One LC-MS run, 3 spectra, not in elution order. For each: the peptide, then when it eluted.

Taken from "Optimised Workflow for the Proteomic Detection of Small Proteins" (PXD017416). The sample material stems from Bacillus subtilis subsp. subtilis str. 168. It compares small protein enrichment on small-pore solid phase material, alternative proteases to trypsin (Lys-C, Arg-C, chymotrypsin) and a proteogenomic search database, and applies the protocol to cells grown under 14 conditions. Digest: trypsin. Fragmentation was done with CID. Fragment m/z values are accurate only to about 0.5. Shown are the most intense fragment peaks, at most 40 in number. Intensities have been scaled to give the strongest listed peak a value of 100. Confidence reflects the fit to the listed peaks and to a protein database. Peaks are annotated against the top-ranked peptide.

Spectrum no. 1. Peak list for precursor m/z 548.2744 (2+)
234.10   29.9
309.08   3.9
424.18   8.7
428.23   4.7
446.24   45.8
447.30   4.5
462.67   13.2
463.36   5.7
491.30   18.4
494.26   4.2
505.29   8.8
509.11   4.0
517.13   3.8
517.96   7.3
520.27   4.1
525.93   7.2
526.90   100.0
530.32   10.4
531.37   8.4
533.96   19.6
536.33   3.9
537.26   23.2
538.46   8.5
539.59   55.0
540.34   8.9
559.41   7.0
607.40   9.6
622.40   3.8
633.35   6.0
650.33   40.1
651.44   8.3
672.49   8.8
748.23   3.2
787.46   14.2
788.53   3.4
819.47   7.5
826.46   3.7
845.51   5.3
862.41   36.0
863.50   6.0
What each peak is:
234.10 → y(2) +SK
446.24 → y(4) +PD
559.41 → y(5) +I
672.49 → y(6) +I
787.46 → y(7) +D
462.67 → y(8)++ +H
491.30 → y(9)++ +G
309.08 → b(3) +(carb)-AGH
424.18 → b(4) +D
537.26 → b(5) +I
650.33 → b(6) +I
862.41 → b(8) +PD
428.23 → y(4)-H2O
520.27 → b(5)-NH3
633.35 → b(6)-NH3
622.40 → a(6)
539.59 → prec-H2O++
447.30 → y(4) iso1
651.44 → b(6) iso1
788.53 → y(7) iso1
863.50 → b(8) iso1
Proposed sequence: (carb)-AGHDIIPDSK (confidence 0.85)
RT: 48.8 min

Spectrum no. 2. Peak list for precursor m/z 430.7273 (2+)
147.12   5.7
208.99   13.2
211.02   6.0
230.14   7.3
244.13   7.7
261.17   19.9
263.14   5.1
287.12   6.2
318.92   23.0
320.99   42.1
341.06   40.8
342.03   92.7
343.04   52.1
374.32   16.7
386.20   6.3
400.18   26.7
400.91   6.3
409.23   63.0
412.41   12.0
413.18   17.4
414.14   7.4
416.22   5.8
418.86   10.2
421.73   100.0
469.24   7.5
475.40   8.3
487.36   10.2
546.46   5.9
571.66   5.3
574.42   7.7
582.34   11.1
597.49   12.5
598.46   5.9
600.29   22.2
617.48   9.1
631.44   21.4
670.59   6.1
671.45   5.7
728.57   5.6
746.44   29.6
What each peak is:
147.12 → y(1) +K
261.17 → y(2) +N
374.32 → y(3) +I
487.36 → y(4) +L
574.42 → y(5) +S
631.44 → y(6) +G
746.44 → y(7) +D
230.14 → b(2) +(carb)-AD
287.12 → b(3) +G
600.29 → b(6) +SLI
728.57 → y(7)-H2O
469.24 → b(5)-H2O
582.34 → b(6)-H2O
421.73 → prec-H2O++
Proposed sequence: (carb)-ADGSLINK (confidence 0.85)
RT: 48.9 min

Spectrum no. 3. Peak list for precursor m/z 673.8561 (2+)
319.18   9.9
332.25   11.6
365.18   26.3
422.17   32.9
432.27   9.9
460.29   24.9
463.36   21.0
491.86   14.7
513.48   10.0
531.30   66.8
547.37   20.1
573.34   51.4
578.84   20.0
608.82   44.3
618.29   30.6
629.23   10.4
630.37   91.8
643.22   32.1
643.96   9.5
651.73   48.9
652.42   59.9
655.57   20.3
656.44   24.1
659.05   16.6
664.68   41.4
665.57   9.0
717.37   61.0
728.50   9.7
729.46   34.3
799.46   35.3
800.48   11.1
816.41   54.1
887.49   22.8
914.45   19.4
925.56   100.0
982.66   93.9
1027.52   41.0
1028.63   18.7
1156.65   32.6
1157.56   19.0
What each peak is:
332.25 → y(3) +NAK
460.29 → y(4) +Q
531.30 → y(5) +A
630.37 → y(6) +V
729.46 → y(7) +V
925.56 → y(9) +PV
463.36 → y(9)++
982.66 → y(10) +G
491.86 → y(10)++
573.34 → y(11)++ +Y
608.82 → y(12)++ +A
365.18 → b(3) +(carb)-SAY
422.17 → b(4) +G
618.29 → b(6) +PV
717.37 → b(7) +V
816.41 → b(8) +V
887.49 → b(9) +A
664.68 → prec-H2O++
Proposed sequence: (carb)-SAYGPVVVAQNAK (confidence 0.85)
RT: 72.5 min